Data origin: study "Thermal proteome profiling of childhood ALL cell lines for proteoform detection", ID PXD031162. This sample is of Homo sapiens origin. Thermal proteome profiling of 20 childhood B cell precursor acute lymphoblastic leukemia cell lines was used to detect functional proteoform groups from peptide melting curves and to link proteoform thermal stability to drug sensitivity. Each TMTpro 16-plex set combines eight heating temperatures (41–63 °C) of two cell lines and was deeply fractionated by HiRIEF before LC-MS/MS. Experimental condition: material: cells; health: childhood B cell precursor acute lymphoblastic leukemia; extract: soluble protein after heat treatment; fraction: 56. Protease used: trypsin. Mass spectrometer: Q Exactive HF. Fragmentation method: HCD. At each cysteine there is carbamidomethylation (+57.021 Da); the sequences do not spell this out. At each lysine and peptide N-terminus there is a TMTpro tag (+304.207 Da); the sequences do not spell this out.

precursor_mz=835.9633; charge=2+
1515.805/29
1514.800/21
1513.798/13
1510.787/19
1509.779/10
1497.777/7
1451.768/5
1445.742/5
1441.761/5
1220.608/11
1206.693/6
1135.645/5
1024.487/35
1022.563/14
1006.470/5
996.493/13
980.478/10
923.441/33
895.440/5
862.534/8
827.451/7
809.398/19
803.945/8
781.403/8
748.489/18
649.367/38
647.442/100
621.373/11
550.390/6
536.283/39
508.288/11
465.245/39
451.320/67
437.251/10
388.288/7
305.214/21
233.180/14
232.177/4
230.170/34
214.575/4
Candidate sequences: {"CALCNTPVK": 0.99}
PTMs: only the fixed ones
Theoretical neutral mass: 1669.9141 Da
Precursor error: -1.2 ppm
Explained intensity: 73%
Backbone bonds with an ion: 8 of 8
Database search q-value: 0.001
Organism: Homo sapiens
Precursor neutral mass: 1669.912 Da
Peak identities: y1+ at 451.320 | y2+ at 550.390 | y3+ at 647.442 | y4+ at 748.489 | y5+ at 862.534 | y6+ at 1022.563 | y7+ at 1135.645 | y8+ at 1206.693 | b1+ at 465.245 | b2+ at 536.283 | b3+ at 649.367 | b4+ at 809.398 | b5+ at 923.441 | b6+ at 1024.487 | b8+ at 1220.608 | b6-H2O+ at 1006.470 | a1+ at 437.251 | a2+ at 508.288 | a3+ at 621.373 | a4+ at 781.403 | a5+ at 895.440 | a6+ at 996.493 | precursor-NH3++ at 827.451 | whole tag at 305.214